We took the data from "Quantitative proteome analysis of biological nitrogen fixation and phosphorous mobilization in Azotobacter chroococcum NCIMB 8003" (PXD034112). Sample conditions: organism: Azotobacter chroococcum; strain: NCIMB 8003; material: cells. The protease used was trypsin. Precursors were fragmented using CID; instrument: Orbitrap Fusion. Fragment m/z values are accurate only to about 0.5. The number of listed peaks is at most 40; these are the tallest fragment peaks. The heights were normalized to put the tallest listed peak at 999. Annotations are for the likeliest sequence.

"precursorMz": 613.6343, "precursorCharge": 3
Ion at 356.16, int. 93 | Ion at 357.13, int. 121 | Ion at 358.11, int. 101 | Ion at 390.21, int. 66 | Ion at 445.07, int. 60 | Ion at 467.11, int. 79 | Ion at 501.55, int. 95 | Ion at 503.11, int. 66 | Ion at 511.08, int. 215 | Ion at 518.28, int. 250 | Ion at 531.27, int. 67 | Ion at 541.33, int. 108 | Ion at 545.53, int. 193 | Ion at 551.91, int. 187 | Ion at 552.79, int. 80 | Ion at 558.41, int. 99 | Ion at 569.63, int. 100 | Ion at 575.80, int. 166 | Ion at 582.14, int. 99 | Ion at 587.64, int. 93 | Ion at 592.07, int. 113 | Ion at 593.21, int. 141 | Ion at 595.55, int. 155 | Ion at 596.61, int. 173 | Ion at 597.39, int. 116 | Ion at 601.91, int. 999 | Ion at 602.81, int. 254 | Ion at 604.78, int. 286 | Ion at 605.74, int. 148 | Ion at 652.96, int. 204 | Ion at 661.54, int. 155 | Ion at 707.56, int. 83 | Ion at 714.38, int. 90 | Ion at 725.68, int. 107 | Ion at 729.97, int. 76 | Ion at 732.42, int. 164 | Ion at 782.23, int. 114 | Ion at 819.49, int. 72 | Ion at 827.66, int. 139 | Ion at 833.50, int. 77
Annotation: 390.21 -> y3, 518.28 -> y4, 732.42 -> y6, 819.49 -> y7, 467.11 -> b8^2, 661.54 -> b12^2, 714.38 -> y6-H2O, 601.91 -> b11-H2O^2, 511.08 -> b9^2 or y9^2
Top hit: SRQPDYADSSLTQNTR (confidence 90%)
Mods: none
Calculated mass: 1837.8555 Da
Intensity explained: 35%
Bond coverage: 5 of 15
Observed mass: 1837.881 Da
Residues whose order the peaks leave open: S1-D8, L11-T12, N14-R16